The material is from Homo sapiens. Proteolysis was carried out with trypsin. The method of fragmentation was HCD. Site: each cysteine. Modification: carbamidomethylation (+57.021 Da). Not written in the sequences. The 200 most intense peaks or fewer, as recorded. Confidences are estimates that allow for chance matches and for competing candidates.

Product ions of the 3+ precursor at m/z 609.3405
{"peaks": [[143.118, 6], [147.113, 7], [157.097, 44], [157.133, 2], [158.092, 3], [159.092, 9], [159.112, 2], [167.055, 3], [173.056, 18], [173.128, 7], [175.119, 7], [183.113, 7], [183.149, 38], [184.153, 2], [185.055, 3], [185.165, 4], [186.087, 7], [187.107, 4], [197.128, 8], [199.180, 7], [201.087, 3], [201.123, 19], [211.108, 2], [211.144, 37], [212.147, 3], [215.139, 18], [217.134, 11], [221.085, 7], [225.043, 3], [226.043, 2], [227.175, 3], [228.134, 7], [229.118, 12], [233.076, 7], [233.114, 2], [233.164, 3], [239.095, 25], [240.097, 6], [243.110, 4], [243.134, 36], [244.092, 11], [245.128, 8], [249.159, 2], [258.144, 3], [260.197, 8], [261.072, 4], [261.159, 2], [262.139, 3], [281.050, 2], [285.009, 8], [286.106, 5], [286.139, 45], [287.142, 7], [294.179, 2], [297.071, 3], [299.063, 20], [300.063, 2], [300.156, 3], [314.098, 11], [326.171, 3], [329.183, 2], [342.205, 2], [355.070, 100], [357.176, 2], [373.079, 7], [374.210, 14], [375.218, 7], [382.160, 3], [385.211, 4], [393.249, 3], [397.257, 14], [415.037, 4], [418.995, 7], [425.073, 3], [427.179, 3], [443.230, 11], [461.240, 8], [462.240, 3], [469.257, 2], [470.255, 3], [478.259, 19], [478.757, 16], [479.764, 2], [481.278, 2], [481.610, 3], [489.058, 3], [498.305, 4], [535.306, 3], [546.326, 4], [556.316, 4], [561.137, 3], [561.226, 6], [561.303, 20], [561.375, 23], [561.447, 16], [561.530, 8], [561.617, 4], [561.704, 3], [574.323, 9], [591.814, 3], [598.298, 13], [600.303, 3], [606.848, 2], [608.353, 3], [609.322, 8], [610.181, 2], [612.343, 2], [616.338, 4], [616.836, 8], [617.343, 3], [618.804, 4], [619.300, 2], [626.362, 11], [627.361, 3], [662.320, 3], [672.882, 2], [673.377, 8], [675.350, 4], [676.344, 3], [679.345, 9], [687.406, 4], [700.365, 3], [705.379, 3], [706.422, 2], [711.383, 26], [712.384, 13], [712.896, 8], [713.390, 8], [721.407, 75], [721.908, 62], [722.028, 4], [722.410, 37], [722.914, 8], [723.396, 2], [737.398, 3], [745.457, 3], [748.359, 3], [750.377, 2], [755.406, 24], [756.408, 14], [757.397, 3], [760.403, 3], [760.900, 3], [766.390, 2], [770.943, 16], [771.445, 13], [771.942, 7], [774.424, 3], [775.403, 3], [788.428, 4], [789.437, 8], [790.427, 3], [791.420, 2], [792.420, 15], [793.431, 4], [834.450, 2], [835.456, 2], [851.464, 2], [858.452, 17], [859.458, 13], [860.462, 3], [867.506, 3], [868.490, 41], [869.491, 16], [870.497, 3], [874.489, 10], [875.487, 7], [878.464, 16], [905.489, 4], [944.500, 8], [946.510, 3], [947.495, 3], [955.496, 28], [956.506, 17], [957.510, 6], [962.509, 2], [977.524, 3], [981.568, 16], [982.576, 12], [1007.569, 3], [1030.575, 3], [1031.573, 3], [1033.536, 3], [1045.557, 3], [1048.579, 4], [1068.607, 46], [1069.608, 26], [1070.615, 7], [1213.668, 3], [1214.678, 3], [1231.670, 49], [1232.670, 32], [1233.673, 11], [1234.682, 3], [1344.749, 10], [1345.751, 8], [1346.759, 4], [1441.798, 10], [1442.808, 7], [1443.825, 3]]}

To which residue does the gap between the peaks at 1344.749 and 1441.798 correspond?
The step is 97.049; proline (P) has residue mass 97.053 and matches it.

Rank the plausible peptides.
#1 (carb)-IEVPLYSLLEQTHLK (0.99)

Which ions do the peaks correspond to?
147.113 is y1+; 157.097 is b1+; 258.144 is a2+; 260.197 is y2+; 286.139 is b2+; 287.142 is b2+ 13C; 326.171 is int EVP; 374.210 is int PLY; 385.211 is b3+; 397.257 is y3+; 461.240 is int PLYS; 462.240 is int PLYS 13C; 481.278 is y4-NH3+; 498.305 is y4+; 574.323 is int PLYSL; 616.338 is y10++; 626.362 is y5+; 627.361 is y5+ 13C; 672.882 is y11++; 687.406 is int PLYSLL; 712.896 is y12-NH3++; 721.407 is y12++; 721.908 is y12++ 13C; 722.410 is y12++ 13C2; 722.914 is y12++ 13C3; 737.398 is y6-H2O+; 755.406 is y6+; 756.408 is y6+ 13C; 770.943 is y13++; 771.445 is y13++ 13C; 771.942 is y13++ 13C2; 775.403 is b13-NH3++; 835.456 is y14++; 851.464 is y7-NH3+; 868.490 is y7+; 869.491 is y7+ 13C; 870.497 is y7+ 13C2; 981.568 is y8+; 982.576 is y8+ 13C; 1068.607 is y9+; 1069.608 is y9+ 13C; 1070.615 is y9+ 13C2; 1213.668 is y10-H2O+; 1214.678 is y10-H2O+ 13C; 1231.670 is y10+; 1232.670 is y10+ 13C; 1233.673 is y10+ 13C2; 1234.682 is y10+ 13C3; 1344.749 is y11+; 1345.751 is y11+ 13C; 1346.759 is y11+ 13C2; 1441.798 is y12+; 1442.808 is y12+ 13C

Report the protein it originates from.
Heat shock protein 105 kDa (HSPH1, Q92598), residues 317 to 331.

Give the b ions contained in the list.
b1, b2 and b3.